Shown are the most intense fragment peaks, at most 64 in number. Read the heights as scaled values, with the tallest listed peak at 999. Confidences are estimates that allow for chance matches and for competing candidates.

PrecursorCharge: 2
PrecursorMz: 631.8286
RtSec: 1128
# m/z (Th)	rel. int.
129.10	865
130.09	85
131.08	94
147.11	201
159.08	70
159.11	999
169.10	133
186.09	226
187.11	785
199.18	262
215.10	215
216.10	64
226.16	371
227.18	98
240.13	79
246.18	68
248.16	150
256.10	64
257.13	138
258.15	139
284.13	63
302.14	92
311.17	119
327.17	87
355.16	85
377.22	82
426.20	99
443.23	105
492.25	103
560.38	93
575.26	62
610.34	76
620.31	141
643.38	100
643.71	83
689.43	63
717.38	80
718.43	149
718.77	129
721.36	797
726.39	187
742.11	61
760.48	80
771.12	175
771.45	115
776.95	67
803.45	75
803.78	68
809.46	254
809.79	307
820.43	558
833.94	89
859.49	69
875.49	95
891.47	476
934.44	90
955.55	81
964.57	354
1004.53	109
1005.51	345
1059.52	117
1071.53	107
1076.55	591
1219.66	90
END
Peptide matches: {"SVANAVTQDMVK": 0.99}
Modifications: none; Formula: C52H91N15O19S; Calculated mass: 1261.6336 Da; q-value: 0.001; Protein match: Malate dehydrogenase (Oxaloacetate-decarboxylating) (DEACI_2825, A0A8S0XCG2); Position in protein: 262-273; Organism: Acididesulfobacillus acetoxydans; Measured neutral mass: 1261.643 Da; Cleavage: one end was not made by the enzyme
Ion assignments: 147.11 = y1 +K; 246.18 = y2 +V; 377.22 = y3 +M; 492.25 = y4 +D; 620.31 = y5 +Q; 721.36 = y6 +T; 820.43 = y7 +V; 891.47 = y8 +A; 1005.51 = y9 +N; 1076.55 = y10 +A; 187.11 = b2 +SV; 258.15 = b3 +A; 443.23 = b5 +NA; 129.10 = y1-H2O; 130.09 = y1-NH3; 1059.52 = y10-NH3; 169.10 = b2-H2O; 240.13 = b3-H2O; 355.16 = b4-NH3; 426.20 = b5-NH3; 159.11 = a2; 186.09 = internal AN; 257.13 = internal ANA

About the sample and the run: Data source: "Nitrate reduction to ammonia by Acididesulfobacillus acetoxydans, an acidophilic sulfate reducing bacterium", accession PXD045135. The material is from Acididesulfobacillus acetoxydans. Experimental condition: strain: DSM 29876; material: cells; medium: anoxic basal medium with glycerol and yeast extract; time: mid-exponential phase; treatment: nitrate as electron acceptor (20 mM nitrate). The digest was prepared with trypsin. For these measurements the instrument was Orbitrap Exploris 480 and fragmentation was done by HCD.